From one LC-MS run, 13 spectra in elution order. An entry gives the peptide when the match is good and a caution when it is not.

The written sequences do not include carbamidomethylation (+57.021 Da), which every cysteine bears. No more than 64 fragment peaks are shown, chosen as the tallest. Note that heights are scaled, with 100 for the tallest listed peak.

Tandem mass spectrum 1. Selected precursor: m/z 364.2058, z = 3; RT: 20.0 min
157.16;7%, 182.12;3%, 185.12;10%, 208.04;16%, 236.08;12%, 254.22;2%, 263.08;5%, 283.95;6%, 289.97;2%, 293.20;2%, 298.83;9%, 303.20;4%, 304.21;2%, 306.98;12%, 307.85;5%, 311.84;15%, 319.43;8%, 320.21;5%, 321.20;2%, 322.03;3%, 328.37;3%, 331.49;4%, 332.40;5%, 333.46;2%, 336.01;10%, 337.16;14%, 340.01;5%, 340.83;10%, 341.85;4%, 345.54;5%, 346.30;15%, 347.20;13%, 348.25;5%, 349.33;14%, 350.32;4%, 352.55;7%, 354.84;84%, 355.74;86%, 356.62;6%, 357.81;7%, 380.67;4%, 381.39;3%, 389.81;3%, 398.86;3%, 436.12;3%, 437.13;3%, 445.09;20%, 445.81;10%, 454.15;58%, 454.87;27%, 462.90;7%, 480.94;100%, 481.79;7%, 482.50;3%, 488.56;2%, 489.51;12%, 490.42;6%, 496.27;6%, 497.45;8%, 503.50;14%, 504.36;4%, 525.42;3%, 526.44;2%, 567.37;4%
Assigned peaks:
454.15	y4
525.42	y5
298.83	y6^2
489.51	y10^2
185.12	b2
319.43	b7^2
Candidates, best first: {"LAQAE[Dehydrated]AAGLHK": 0.75}

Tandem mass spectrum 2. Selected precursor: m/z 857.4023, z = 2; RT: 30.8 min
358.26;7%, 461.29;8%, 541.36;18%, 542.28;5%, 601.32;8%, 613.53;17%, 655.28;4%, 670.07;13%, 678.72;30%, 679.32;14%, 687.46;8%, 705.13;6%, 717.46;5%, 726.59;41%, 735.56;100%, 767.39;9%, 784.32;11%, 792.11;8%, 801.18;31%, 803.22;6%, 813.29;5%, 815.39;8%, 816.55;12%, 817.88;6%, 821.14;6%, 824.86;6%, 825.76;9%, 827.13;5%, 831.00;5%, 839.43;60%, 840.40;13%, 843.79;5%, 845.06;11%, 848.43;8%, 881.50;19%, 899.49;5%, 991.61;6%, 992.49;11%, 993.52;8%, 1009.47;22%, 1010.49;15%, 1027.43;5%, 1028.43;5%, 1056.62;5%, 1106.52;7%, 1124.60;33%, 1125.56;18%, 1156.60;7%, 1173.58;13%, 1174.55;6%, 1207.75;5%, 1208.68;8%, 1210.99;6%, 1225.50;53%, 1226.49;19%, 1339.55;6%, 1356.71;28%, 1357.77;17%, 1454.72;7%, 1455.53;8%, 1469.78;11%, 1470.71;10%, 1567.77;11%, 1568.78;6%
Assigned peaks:
541.36	y5
784.32	y7
881.50	y8
1009.47	y9
1124.60	y10
1225.50	y11
613.53	y11^2
1356.71	y12
678.72	y12^2
1469.78	y13
735.56	y13^2
801.18	y14^2
358.26	b3
1173.58	b10
1454.72	b13
1567.77	b14
767.39	y7-NH3
991.61	y9-H2O
992.49	y9-NH3
1106.52	y10-H2O
1207.75	y11-H2O
1208.68	y11-NH3
1339.55	y12-NH3
670.07	y12-H2O^2
726.59	y13-H2O^2
792.11	y14-H2O^2
687.46	b6-H2O
815.39	b7-H2O
1156.60	b10-NH3
461.29	a4
848.43	p-H2O^2
542.28	y5 13C
993.52	y9-NH3 13C
1010.49	y9 13C
1125.56	y10 13C
1174.55	b10 13C
1226.49	y11 13C
1357.77	y12 13C
1470.71	y13 13C
1568.78	b14 13C
Candidates, best first: {"IMIMTDQD[Dehydrated]QDGSHIK": 0.55, "IMIMTD[Dehydrated]QDQDGSHIK": 0.25}

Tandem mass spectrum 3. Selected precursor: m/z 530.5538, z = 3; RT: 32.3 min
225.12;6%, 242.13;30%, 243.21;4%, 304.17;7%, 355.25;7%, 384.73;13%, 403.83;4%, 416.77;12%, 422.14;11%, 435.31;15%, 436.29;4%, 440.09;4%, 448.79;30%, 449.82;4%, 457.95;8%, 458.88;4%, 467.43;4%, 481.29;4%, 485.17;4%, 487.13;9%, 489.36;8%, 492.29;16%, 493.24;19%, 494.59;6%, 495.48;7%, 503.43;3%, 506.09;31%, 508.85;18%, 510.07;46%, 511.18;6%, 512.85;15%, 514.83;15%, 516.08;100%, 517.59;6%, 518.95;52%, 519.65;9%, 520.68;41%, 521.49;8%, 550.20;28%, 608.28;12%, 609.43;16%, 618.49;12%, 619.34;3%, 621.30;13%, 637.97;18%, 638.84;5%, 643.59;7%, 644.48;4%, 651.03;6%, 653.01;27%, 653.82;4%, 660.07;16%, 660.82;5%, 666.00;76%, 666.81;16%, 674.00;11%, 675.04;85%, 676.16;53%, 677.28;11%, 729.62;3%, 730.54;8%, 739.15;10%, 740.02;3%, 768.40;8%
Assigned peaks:
492.29	y4
618.49	y10^2
675.04	y11^2
242.13	b2
355.25	b3
457.95	b7^2
506.09	b8^2
225.12	b2-NH3
448.79	b7-H2O^2
Candidates, best first: {"LQLEETM[Oxidation]PSPYGR + an iron(III) ion in place of three protons (+52.911 Da) (site open)": 0.90}

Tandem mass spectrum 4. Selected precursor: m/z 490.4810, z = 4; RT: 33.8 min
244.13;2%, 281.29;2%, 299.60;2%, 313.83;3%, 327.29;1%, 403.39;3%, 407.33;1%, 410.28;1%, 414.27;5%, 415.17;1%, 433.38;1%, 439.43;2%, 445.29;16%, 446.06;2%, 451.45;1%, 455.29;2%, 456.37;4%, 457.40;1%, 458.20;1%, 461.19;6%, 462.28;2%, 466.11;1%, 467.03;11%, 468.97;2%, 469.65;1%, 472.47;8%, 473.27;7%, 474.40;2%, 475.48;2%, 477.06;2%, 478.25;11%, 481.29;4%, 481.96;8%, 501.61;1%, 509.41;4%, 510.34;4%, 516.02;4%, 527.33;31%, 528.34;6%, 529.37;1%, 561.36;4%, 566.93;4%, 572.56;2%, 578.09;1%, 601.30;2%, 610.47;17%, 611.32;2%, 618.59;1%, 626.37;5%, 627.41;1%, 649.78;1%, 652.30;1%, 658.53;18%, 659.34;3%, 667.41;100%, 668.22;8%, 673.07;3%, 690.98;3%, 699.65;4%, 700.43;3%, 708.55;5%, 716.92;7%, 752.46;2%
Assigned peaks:
244.13	y2
561.36	y5
566.93	y10^2
610.47	y11^2
667.41	y12^2
716.92	y13^2
752.46	y14^2
456.37	b4
527.33	b5
626.37	b6
658.53	y12-H2O^2
510.34	b5-NH3
457.40	b4 13C
528.34	b5 13C
627.41	b6 13C
Candidates, best first: {"KVVEAVNSDSDSEFGIPK + a calcium ion in place of two protons (+37.947 Da) (site open)": 0.90}

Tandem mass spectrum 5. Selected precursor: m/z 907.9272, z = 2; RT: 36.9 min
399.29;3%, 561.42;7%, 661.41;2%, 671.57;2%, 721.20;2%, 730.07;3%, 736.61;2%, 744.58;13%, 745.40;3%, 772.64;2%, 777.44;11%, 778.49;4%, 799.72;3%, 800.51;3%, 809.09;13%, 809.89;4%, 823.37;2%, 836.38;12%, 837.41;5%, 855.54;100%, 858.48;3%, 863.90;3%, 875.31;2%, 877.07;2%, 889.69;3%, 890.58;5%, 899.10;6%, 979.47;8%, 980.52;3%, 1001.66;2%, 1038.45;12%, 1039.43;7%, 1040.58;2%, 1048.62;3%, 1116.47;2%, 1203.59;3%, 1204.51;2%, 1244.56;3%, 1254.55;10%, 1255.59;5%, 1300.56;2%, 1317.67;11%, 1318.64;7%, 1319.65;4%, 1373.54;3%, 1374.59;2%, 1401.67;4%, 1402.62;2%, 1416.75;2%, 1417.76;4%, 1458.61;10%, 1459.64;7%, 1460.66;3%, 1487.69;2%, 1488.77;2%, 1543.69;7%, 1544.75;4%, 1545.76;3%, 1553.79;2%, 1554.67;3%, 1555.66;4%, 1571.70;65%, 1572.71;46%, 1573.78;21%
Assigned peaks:
561.42	y5
777.44	y7
979.47	y9
1116.47	y10
1203.59	y11
1317.67	y12
1416.75	y13
1487.69	y14
744.58	y14^2
809.09	y15^2
858.48	y16^2
399.29	b4
836.38	b8
1038.45	b10
1254.55	b12
1401.67	b13
1458.61	b14
1571.70	b15
1300.56	y12-NH3
1553.79	b15-H2O
1554.67	b15-NH3
1543.69	a15
899.10	p-H2O^2
778.49	y7 13C
837.41	b8 13C
980.52	y9 13C
1039.43	b10 13C
1204.51	y11 13C
1255.59	b12 13C
1318.64	y12 13C
1402.62	b13 13C
1459.64	b14 13C
1488.77	y14 13C
1572.71	b15 13C
Candidates, best first: {"VVEAVNSDSDSEFGIPK with a sodium ion in place of a proton (+21.982 Da); the site is not settled": 0.90}

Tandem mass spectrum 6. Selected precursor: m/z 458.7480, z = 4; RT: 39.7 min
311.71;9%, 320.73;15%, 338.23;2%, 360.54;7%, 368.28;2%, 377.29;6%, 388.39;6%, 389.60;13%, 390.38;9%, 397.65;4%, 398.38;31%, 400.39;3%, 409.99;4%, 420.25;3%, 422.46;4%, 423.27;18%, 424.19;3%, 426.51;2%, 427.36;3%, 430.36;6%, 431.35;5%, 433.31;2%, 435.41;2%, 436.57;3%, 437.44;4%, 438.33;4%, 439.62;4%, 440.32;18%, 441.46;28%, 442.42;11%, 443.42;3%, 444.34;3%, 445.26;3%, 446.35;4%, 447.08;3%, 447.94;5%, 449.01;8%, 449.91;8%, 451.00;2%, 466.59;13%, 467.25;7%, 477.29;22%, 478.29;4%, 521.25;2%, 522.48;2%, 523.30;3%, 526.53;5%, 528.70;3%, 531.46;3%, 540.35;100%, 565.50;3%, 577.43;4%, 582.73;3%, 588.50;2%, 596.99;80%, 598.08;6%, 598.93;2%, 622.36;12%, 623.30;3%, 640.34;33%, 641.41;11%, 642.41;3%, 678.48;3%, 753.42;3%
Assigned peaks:
420.25	y4
477.29	y5
640.34	y6
320.73	y6^2
753.42	y7
577.43	b5
466.59	b8^2
540.35	b9^2
596.99	b10^2
398.38	b10^3
622.36	y6-H2O
478.29	y5 13C
641.41	y6 13C
Candidates, best first: {"RLHGLPEQ[Deamidated]FLYGTATK": 0.85}

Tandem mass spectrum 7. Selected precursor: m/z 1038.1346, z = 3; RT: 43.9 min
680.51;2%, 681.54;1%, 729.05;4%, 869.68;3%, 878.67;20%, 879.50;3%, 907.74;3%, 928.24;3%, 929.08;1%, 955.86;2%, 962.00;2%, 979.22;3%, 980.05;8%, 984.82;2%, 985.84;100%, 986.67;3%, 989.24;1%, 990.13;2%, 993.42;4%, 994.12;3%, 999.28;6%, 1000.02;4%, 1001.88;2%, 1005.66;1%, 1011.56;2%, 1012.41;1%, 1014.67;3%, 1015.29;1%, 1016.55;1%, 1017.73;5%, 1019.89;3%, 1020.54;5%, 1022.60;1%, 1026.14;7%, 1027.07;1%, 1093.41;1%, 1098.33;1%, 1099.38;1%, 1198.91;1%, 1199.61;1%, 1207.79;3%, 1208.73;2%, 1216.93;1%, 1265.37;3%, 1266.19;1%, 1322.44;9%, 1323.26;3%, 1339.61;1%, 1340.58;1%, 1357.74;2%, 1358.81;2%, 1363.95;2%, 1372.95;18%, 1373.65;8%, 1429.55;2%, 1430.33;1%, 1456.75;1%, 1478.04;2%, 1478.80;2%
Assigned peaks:
729.05	y13^2
878.67	y16^2
1265.37	y23^2
1322.44	y24^2
1372.95	y25^2
985.84	y27^3
1357.74	b13
1358.81	b13 13C
Candidates, best first: {"ASPITND[Dehydrated]GEDEFVPSDGLDKDEYTFSPGK": 0.10, "ASPITNDGED[Dehydrated]EFVPSDGLDKDEYTFSPGK": 0.10, "ASPITNDGEDE[Dehydrated]FVPSDGLDKDEYTFSPGK": 0.05, "ASPITNDGE[Dehydrated]DEFVPSDGLDKDEYTFSPGK": 0.05}

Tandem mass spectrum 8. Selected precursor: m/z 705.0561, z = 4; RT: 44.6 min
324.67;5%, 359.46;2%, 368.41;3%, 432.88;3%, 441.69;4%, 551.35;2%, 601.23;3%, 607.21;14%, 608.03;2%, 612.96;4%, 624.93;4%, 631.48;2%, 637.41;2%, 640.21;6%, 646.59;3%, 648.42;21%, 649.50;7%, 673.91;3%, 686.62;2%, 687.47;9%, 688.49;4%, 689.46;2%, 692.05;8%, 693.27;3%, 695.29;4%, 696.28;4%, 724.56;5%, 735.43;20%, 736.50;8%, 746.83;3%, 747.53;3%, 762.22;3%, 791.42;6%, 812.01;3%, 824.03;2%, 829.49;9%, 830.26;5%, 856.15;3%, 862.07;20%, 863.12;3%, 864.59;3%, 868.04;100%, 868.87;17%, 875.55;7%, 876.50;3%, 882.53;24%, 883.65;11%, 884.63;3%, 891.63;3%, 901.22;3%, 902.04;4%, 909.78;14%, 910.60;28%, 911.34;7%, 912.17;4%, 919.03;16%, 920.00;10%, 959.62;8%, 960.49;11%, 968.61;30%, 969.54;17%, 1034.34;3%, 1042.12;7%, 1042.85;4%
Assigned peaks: -
Candidates, best first: no confident match

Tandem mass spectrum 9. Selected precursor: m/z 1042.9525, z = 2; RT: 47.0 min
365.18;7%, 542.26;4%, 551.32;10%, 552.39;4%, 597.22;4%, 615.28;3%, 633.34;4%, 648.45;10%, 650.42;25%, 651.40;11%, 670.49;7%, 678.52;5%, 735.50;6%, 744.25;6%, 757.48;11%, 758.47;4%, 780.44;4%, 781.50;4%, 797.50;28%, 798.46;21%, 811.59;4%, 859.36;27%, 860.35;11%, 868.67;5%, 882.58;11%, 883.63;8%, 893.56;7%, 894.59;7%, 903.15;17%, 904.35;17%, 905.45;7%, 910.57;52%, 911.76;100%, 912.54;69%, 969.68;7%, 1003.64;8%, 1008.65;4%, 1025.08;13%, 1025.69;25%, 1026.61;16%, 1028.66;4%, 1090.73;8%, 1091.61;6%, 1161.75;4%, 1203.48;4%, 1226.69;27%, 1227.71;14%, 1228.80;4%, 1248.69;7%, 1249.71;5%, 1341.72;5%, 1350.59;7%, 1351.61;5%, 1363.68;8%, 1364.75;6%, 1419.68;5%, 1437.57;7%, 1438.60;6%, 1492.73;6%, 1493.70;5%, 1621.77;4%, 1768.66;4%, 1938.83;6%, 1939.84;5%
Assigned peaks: -
Candidates, best first: no reliable match

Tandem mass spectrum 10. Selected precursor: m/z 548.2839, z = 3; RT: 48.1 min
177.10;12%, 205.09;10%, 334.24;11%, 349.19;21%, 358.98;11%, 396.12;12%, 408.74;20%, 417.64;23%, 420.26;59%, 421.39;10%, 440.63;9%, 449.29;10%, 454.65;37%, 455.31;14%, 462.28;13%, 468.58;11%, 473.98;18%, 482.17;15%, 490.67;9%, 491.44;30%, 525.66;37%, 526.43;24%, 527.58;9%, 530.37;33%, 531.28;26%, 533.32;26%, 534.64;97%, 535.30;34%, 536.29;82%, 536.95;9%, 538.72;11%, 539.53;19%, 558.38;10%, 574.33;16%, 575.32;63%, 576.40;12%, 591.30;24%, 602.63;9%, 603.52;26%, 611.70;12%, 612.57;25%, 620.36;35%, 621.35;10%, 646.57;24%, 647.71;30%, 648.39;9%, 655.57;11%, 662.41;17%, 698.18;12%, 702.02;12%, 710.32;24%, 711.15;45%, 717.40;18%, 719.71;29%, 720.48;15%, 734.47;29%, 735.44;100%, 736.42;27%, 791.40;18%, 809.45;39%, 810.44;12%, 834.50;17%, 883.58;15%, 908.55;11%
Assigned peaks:
349.19	y3
420.26	y4
533.32	y5
620.36	y6
735.44	y7
834.50	y8
491.44	y9^2
534.64	y10^2
591.30	y11^2
655.57	y12^2
205.09	b2
334.24	b3
462.28	b4
575.32	b5
662.41	b6
809.45	b7
908.55	b8
454.65	b8^2
612.57	b11^2
647.71	b12^2
791.40	b7-H2O
177.10	a2
421.39	y4 13C
576.40	b5 13C
621.35	y6 13C
736.42	y7 13C
810.44	b7 13C
Candidates, best first: {"GFQ[Deamidated]QISFVN[Deamidated]SIATTK": 0.85, "GFQQ[Deamidated]ISFVN[Deamidated]SIATTK": 0.10}

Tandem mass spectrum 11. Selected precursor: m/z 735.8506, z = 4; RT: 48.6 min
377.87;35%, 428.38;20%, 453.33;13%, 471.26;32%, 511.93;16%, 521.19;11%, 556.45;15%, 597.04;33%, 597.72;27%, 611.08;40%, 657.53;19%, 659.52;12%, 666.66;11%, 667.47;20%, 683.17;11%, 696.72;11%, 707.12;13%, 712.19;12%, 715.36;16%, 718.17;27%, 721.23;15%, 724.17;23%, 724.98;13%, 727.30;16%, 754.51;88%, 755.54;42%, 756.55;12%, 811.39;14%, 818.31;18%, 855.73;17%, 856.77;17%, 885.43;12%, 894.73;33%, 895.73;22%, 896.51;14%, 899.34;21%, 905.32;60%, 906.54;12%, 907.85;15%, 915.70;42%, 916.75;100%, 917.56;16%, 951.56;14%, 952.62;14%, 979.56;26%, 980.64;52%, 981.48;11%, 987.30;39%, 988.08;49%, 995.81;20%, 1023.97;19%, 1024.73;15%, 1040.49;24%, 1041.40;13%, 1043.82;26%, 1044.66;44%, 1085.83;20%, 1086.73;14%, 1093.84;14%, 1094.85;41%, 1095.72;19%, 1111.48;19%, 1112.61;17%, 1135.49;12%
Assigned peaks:
471.26	y4
657.53	y6
754.51	y7
377.87	y7^2
855.73	y8
915.70	y18^2
979.56	y20^2
1040.49	b9
1111.48	b10
811.39	b16^2
987.30	b19^2
1043.82	b20^2
453.33	y4-H2O
755.54	y7 13C
1041.40	b9 13C
1112.61	b10 13C
Candidates, best first: {"VEFDEEFSGAPVEGAGEEALTPSVPINK + a sodium ion in place of a proton (+21.982 Da) (site open)": 0.40}

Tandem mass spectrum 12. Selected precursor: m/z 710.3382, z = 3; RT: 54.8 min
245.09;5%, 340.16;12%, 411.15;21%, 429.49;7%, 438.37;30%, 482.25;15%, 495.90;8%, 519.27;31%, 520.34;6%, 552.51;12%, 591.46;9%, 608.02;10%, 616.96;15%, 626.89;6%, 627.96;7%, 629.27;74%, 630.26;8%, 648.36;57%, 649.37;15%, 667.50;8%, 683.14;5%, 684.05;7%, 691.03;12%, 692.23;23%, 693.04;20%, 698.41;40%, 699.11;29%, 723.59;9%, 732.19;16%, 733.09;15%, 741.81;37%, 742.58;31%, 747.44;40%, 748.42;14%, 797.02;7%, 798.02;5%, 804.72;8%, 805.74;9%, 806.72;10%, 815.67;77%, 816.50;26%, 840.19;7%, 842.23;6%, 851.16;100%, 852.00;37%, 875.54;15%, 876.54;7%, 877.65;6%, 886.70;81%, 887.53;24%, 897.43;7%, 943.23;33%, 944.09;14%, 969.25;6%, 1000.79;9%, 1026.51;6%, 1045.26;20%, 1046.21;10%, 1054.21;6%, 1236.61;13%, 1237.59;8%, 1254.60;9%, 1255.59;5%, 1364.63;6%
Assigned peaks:
519.27	y4
648.36	y5
747.44	y6
875.54	y7
495.90	y8^2
552.51	y9^2
815.67	y13^2
851.16	y14^2
886.70	y15^2
591.46	y15^3
943.23	y16^2
1000.79	y17^2
667.50	y17^3
245.09	b2
1026.51	b9
340.16	b3-H2O
411.15	b4-H2O
482.25	b5-H2O
1364.63	b12-H2O
797.02	b14-H2O^2
438.37	y7^2 or b8^2
629.27	y16^3 or b6-H2O
692.23	b12^2 or y11^2
741.81	y12^2 or b13^2
1236.61	b11-H2O or y10-H2O
1254.60	b11 or y10
520.34	y4 13C
649.37	y5 13C
748.42	y6 13C
876.54	y7 13C
Candidates, best first: {"EDLAAFVEELDKVESQER with a sodium ion in place of a proton (+21.982 Da); the site is not settled": 0.90}

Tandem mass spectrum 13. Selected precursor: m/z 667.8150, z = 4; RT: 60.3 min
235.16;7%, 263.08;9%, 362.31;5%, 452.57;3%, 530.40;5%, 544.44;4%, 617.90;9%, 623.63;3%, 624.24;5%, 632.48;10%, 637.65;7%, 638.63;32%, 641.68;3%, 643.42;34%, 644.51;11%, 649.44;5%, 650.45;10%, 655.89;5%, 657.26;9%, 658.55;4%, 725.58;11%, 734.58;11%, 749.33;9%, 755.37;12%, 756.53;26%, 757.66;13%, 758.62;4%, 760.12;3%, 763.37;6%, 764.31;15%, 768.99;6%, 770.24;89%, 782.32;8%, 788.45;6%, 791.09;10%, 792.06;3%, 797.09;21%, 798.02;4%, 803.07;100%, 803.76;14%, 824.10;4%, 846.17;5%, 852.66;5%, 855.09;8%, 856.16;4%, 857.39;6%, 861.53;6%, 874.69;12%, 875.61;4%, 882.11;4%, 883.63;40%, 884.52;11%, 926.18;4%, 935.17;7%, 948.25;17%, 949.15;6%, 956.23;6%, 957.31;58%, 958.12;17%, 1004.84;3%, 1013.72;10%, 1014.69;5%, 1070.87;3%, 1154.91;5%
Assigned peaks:
734.58	y12^2
791.09	y13^2
855.09	y14^2
883.63	y15^2
957.31	y16^2
638.63	y16^3
1013.72	y17^2
803.07	y21^3
263.08	b2
362.31	b3
530.40	b5
643.42	b6
756.53	b7
852.66	b16^2
725.58	y12-H2O^2
235.16	a2
948.25	y7-NH3 or y16-H2O^2
644.51	b6 13C
757.66	b7 13C
Candidates, best first: {"VYVPALIFGQLLTSSNYDDDEKK and an iron(III) ion in place of three protons (+52.911 Da), position not fixed by the fragments": 0.90}

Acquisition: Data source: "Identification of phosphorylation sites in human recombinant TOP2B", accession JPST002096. Source organism: Homo sapiens. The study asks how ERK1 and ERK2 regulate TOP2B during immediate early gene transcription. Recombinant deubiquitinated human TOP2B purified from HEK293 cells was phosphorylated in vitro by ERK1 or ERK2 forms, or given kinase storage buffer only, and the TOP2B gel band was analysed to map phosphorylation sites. Experimental condition: strain: HEK293 (protein source); material: recombinant deubiquitinated TOP2B protein, gel band; treatment: ERK2 kinase; method: nano C18 LC-MS/MS, LTQ-Orbitrap Velos Pro, CID top-10. The proteins had been digested by trypsin. Fragmentation | CID. Fragment m/z values are accurate only to about 0.5.